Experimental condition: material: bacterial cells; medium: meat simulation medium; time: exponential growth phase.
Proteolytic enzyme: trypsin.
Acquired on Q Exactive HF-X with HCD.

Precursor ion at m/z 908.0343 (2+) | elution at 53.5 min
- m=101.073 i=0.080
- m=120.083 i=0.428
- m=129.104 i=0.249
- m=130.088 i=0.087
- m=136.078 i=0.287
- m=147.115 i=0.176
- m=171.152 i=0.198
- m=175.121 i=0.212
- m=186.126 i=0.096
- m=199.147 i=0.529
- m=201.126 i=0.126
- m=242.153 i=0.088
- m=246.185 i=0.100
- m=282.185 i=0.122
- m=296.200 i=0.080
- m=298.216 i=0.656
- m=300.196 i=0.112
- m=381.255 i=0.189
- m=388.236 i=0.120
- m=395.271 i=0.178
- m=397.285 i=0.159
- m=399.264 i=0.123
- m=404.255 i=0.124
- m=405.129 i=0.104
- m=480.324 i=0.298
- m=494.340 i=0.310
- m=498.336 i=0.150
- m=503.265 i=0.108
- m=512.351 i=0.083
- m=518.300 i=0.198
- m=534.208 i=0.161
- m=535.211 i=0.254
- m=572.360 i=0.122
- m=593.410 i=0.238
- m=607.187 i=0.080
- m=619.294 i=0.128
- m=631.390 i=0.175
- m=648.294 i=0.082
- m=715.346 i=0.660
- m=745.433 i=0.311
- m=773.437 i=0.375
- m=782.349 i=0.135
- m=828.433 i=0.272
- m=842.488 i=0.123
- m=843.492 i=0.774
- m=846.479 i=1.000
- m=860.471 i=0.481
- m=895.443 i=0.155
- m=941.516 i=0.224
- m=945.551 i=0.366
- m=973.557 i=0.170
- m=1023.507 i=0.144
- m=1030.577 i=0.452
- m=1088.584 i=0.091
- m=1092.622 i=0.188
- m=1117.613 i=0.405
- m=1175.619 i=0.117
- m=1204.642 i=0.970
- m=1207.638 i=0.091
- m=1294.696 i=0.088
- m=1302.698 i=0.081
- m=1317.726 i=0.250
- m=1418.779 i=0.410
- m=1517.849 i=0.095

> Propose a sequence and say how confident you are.
VVVVTISSGLSGTNNLVR
Probability correct: 99%

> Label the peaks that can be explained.
y(1)	175.121
y(7)	773.437
y(8)	860.471
y(9)	973.557
y(10)	1030.577
y(11)	1117.613
y(12)	1204.642
y(13)	1317.726
y(14)	1418.779
y(15)	1517.849
b(2)	199.147
b(3)	298.216
b(4)	397.285
b(5)	498.336
b(5)-H2O	480.324
b(6)-H2O	593.410
a(2)	171.152
int(VVT-H2O)	282.185
int(VVT)	300.196
int(VVVT)	399.264

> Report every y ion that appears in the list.
y1, y7, y8, y9, y10, y11, y12, y13, y14 and y15.

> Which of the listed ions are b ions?
b2, b3, b4 and b5.

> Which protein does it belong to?
DegV family protein (RAK27_07630, A0AAW9K2K2, Carnobacterium maltaromaticum), residues 85 to 102.